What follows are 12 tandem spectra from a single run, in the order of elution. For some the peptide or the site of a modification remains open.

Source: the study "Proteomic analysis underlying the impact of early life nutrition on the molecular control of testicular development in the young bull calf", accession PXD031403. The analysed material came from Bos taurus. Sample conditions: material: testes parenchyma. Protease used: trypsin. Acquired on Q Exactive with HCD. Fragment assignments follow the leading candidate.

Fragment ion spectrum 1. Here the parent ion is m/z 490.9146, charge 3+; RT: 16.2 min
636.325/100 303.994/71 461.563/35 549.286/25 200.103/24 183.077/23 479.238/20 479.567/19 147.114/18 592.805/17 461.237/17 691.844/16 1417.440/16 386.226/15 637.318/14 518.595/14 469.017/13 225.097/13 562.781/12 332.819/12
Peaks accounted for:
147.114 y1 +K
549.286 y10^2
592.805 y11^2 +S
636.325 y12^2 +S
200.103 b2 +AQ
562.781 b11^2
691.844 y13-NH3^2
183.077 b2-NH3
461.237 b9-NH3^2
Peptide call: AQSSHASLRADAEK
Probability: 90%
Alternative assignments: none
Error: -0.2 ppm
Neutral mass: 1469.722 Da
Residues the ladder does not order: A1-Q2, H5-D11, A12-E13

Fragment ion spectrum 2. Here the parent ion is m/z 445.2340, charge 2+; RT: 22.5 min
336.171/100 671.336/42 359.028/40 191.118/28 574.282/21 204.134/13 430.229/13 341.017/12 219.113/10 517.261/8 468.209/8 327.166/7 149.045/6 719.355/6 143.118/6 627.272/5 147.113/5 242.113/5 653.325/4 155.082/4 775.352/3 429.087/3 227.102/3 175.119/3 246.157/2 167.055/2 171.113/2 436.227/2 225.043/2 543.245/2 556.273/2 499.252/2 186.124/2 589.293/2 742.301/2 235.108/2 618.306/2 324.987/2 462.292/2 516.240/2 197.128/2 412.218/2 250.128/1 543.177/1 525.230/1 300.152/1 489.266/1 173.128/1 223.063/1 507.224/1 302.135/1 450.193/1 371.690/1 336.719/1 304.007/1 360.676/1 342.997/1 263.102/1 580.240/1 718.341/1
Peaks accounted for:
147.113 y1 +K
489.266 y4 +ENV
618.306 y5 +E
719.355 y6 +T
171.113 b2 +GL
143.118 a2
436.227 precursor-H2O^2
Peptide call: GLTEENVK
Probability: 90%
Alternative assignments: none
Error: -2.0 ppm
Neutral mass: 888.453 Da
Residues the ladder does not order: G1-L2, E5-V7
Apparently also in the isolation window: FAPGSPEGK (2+, m/z 445.22): y2 204.134, b2 219.113, y4 430.229, y5 517.261, y6 574.282, y7 671.336

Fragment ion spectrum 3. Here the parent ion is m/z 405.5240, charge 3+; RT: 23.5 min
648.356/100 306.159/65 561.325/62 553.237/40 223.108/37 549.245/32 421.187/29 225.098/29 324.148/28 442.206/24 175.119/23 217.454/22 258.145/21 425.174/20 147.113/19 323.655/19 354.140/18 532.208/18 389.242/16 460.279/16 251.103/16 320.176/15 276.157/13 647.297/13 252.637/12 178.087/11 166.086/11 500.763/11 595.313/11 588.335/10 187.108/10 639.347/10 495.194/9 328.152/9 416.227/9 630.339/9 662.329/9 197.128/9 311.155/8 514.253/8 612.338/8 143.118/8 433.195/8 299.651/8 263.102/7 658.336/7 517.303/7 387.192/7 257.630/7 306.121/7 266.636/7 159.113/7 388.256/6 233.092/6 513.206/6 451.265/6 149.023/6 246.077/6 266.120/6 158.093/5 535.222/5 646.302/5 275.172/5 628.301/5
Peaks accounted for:
175.119 y1 +R
306.159 y2 +M
421.187 y3 +D
549.245 y4 +Q
662.329 y5 +I
225.098 b2 +SH
354.140 b3 +E
425.174 b4 +A
553.237 b5 +Q
158.093 y1-NH3
266.120 y4-H2O^2
535.222 b5-H2O
Peptide call: SHEAQIQDMR
Probability: 99%
Alternative assignments: none
Error: -0.7 ppm
Neutral mass: 1213.550 Da
Residues the ladder does not order: S1-H2

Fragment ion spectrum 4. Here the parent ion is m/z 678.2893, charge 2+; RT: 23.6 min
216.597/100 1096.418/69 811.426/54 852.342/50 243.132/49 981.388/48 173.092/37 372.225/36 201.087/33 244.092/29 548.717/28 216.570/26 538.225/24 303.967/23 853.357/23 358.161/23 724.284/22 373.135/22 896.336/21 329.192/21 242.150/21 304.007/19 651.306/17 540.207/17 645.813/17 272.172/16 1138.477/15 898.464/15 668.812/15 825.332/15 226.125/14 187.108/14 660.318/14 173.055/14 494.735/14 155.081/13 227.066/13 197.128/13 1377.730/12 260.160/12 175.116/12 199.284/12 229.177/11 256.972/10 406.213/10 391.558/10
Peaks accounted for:
260.160 y2 +QL
201.087 b2 +AE
538.225 b5 +AEH
724.284 b7 +GE
852.342 b8 +Q
981.388 b9 +E
1096.418 b10 +D
548.717 b10^2
242.150 y2-H2O
243.132 y2-NH3
358.161 y3-NH3
173.092 a2
373.135 internal QED
Peptide call: AEAEHGEQEDQL
Probability: 99%
Alternative assignments: none
Error: +0.3 ppm
Neutral mass: 1354.564 Da
Residues the ladder does not order: A1-E2, A3-H5, G6-E7, Q11-L12

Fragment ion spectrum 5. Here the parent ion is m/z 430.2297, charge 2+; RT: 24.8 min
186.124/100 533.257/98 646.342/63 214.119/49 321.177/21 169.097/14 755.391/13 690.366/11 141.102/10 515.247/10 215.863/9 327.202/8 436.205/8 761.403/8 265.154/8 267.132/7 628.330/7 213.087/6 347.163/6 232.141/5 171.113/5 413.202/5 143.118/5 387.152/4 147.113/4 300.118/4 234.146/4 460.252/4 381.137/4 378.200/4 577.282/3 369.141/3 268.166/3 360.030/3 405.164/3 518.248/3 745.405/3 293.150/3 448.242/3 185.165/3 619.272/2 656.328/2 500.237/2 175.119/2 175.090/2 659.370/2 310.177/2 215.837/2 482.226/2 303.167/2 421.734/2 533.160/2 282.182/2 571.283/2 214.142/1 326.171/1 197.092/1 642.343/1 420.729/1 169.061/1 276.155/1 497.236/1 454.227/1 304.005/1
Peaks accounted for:
147.113 y1 +K
234.146 y2 +S
321.177 y3 +S
436.205 y4 +D
533.257 y5 +P
267.132 y5^2
646.342 y6 +I
745.405 y7 +V
214.119 b2 +NV
327.202 b3 +I
303.167 y3-H2O
515.247 y5-H2O
628.330 y6-H2O
197.092 b2-NH3
310.177 b3-NH3
186.124 a2
213.087 internal PD
300.118 internal PDS
326.171 internal IPD
387.152 internal PDSS
413.202 internal IPDS
Peptide call: NVIPDSSK
Probability: 95%
Alternative assignments: none
Error: +0.2 ppm
Neutral mass: 858.445 Da
Residues the ladder does not order: none

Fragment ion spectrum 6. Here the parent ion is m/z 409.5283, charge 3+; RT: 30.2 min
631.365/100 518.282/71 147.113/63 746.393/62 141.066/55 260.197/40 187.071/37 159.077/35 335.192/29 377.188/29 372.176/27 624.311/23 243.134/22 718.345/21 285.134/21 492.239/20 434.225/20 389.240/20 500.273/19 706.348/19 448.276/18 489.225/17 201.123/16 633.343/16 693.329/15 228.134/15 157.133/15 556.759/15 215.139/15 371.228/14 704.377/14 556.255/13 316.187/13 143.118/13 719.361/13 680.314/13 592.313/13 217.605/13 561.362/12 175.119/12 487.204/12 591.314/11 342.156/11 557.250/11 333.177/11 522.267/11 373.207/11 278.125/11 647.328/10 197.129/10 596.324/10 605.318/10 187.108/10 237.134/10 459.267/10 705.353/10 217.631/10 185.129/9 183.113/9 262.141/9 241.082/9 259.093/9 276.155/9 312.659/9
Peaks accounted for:
147.113 y1 +K
624.311 y5
312.659 y5^2
285.134 b2 +HF
342.156 b3 +G
489.225 b4 +F
Peptide call: HFGFNPDQHK
Probability: 90%
Alternative assignments: none
Error: +0.2 ppm
Neutral mass: 1225.563 Da
Residues the ladder does not order: H1-F2, P6-H9

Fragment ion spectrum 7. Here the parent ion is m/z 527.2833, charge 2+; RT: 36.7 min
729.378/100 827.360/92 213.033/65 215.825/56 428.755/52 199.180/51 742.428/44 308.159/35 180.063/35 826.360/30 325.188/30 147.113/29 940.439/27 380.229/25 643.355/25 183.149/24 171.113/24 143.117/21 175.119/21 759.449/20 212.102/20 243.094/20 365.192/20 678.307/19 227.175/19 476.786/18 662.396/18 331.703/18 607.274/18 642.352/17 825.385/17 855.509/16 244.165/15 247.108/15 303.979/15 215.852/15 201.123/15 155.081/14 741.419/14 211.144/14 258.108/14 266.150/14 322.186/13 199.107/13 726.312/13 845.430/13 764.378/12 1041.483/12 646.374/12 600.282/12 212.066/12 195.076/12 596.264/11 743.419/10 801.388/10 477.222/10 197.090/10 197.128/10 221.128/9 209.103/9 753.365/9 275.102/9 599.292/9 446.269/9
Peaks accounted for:
147.113 y1 +K
729.378 y7
365.192 y7^2
212.102 b2 +NP
325.188 b3 +L
195.076 b2-NH3
308.159 b3-NH3
Peptide call: NPLPEAEVGK
Probability: 90%
Alternative assignments: none
Error: +1.7 ppm
Neutral mass: 1052.552 Da
Residues the ladder does not order: N1-P2, P4-G9

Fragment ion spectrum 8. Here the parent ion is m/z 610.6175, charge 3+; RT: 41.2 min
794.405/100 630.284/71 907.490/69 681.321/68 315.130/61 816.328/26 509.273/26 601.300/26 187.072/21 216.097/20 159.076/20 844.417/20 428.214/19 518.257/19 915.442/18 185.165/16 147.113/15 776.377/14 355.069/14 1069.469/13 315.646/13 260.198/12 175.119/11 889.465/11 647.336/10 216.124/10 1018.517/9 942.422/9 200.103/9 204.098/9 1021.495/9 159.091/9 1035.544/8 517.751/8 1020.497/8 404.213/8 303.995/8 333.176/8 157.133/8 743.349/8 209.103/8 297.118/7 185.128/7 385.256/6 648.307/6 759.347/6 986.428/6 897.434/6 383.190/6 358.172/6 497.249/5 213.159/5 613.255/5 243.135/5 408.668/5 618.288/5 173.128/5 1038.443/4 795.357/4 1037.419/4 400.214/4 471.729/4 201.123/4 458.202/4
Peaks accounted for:
175.119 y1 +R
630.284 y5
315.646 y5^2
844.417 y7 +TI
209.103 b2 +AH
816.328 b8
408.668 b8^2
458.202 b9^2 +V
986.428 b10 +A
613.255 y5-NH3
897.434 y8-H2O
1069.469 b11-H2O
Peptide call: AHFGSSDNVATIPNEDR
Probability: 90%
Alternative assignments: none
Error: -1.8 ppm
Neutral mass: 1828.831 Da
Residues the ladder does not order: A1-H2, F3-N8, T11-I12, P13-D16
Apparently also in the isolation window: QAMLENASDIK (2+, m/z 610.30): y1 147.113, b2 200.103, y2 260.198, y6 647.336, y7 776.377, y8 889.465, y9 1020.497

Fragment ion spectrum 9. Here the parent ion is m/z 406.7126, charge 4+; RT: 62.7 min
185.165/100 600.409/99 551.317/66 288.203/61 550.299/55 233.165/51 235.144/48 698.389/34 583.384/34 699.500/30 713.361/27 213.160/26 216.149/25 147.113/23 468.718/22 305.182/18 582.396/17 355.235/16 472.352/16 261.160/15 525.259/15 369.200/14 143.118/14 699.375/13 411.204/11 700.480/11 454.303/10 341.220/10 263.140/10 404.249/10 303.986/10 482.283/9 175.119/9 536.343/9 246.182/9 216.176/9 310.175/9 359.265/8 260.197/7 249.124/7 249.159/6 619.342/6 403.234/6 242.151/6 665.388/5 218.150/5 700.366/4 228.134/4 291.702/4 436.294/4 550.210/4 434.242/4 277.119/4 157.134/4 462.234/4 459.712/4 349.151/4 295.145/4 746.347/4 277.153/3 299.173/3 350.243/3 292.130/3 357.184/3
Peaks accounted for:
175.119 y1 +R
369.200 y3 +GH
482.283 y4 +L
619.342 y5 +H
310.175 y5^2
411.204 y7^2 +SD
468.718 y8^2 +D
525.259 y9^2 +I
228.134 b3 +GLG
299.173 b4 +A
462.234 b5 +Y
459.712 y8-H2O^2
143.118 a2
434.242 a5
Peptide call: GLGAYIIDSDHLGHR
Probability: 90%
Alternative assignments: none
Error: +2.9 ppm
Neutral mass: 1622.821 Da
Residues the ladder does not order: G1-G3, S9-D10, G13-H14
Apparently also in the isolation window: IFFVSAK (2+, m/z 406.24): y1 147.113, y2 218.150, b2 261.160, y3 305.182, y4 404.249, y5 551.317, y6 698.389

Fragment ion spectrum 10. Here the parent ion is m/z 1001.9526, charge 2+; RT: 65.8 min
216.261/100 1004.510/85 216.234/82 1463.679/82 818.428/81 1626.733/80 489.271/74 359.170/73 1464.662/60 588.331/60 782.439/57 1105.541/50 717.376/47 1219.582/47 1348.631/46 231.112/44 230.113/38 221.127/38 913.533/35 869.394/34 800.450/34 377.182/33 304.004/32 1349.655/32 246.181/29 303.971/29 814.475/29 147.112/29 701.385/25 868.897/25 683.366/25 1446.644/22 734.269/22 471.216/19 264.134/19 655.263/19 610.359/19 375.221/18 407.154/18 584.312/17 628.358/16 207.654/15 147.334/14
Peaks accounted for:
147.112 y1 +K
246.181 y2 +V
375.221 y3 +E
489.271 y4 +N
588.331 y5 +V
717.376 y6 +E
818.428 y7 +T
1004.510 y8 +W
1105.541 y9 +T
1219.582 y10 +N
1348.631 y11 +E
1463.679 y12 +D
1626.733 y13 +Y
377.182 b3 +FTQ
655.263 b5 +YD
1446.644 y12-NH3
868.897 y14-H2O^2
869.394 y14-NH3^2
231.112 b2-H2O
359.170 b3-H2O
221.127 a2
230.113 internal TQ
407.154 internal QYD
Peptide call: FTQYDENTWTEVNEVK
Probability: 99%
Alternative assignments: none
Error: -2.5 ppm
Neutral mass: 2001.891 Da
Residues the ladder does not order: F1-Q3

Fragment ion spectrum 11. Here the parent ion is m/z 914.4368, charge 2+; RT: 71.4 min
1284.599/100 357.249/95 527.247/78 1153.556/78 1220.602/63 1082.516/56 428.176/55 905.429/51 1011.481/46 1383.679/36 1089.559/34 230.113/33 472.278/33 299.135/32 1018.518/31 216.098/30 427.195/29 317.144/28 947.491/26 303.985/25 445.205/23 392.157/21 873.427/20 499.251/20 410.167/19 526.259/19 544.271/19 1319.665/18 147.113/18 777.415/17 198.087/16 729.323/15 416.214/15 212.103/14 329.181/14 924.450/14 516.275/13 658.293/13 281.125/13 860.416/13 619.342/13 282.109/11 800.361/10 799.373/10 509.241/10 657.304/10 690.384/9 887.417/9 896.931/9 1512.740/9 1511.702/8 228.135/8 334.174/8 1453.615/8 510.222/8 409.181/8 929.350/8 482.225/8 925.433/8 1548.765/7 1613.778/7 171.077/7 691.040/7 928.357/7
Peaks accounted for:
147.113 y1 +K
357.249 y3 +PL
472.278 y4 +D
619.342 y5 +F
690.384 y6 +A
777.415 y7 +S
924.450 y8 +M[Oxidation]
1011.481 y9 +S
1082.516 y10 +A
1153.556 y11 +A
1284.599 y12 +M
1383.679 y13 +V
1511.702 y14 +Q
216.098 b2 +QS
317.144 b3 +T
445.205 b4 +Q
544.271 b5 +V
1018.518 y10-CH4SO
1089.559 y11-CH4SO
1220.602 y12-CH4SO
1319.665 y13-CH4SO
1548.765 y15-CH4SO
198.087 b2-H2O
299.135 b3-H2O
427.195 b4-H2O
428.176 b4-NH3
526.259 b5-H2O
527.247 b5-NH3
657.304 b6-H2O
658.293 b6-NH3
729.323 b7-NH3
799.373 b8-H2O
800.361 b8-NH3
1453.615 b14-H2O
516.275 a5
905.429 precursor-H2O^2
212.103 internal TQ-H2O
228.135 internal QV
230.113 internal TQ
329.181 internal TQV
416.214 internal STQV
Peptide call: QSTQVMAASM[Oxidation]SAFDPLK
Probability: 99%
Alternative assignments: none
Error: +2.6 ppm
Neutral mass: 1826.859 Da
Residues the ladder does not order: Q1-S2, P15-L16

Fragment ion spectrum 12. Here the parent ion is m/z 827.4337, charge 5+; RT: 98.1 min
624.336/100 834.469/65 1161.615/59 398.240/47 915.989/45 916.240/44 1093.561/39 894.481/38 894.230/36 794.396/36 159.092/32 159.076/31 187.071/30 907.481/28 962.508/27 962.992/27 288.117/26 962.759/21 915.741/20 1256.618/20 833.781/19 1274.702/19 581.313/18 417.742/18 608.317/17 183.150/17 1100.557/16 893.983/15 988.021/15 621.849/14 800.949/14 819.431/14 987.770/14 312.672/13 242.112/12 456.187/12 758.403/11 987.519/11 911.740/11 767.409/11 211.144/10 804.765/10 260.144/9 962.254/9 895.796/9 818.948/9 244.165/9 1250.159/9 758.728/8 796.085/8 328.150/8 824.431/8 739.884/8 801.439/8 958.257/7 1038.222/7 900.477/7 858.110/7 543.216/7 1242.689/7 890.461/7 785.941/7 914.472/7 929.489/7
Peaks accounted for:
244.165 y2 +PK
398.240 y4 +PG
624.336 y6 +PE
312.672 y6^2
834.469 y8 +PL
417.742 y8^2
1161.615 y11 +PTE
581.313 y11^2
1274.702 y12 +L
187.071 b2 +DA
288.117 b3 +T
1100.557 b29^3
456.187 b4-H2O
543.216 b5-H2O
159.076 a2
183.150 internal PL-CO
211.144 internal PL
328.150 internal PTE
159.092 imm W
Peptide call: DATWSPLNHSLLTTVGWDHQVIHHILPTEPLPEPGPK
Probability: 60%
Alternative assignments: none
Neutral mass: 4132.132 Da